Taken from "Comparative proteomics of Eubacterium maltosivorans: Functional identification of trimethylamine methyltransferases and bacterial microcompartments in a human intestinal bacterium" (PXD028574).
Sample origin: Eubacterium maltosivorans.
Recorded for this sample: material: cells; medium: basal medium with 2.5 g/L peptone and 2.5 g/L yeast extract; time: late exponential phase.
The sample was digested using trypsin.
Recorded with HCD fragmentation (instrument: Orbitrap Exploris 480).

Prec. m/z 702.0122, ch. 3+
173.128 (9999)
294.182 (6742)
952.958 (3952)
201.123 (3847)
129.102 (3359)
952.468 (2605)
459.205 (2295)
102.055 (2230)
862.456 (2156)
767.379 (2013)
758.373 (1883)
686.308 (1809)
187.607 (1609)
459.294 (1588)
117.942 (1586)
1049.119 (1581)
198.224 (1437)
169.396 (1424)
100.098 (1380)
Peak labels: imm. E = 102.055, y1-H2O = 129.102, a2 = 173.128, b2 = 201.123, y2 = 294.182, b4 = 459.205, y6 = 686.308, y13-NH3++ = 758.373, y16++ = 952.468
Best hit: SLEEIQKEFEGKGYGDFK
ID confidence: low
Observed mass: 2103.015 Da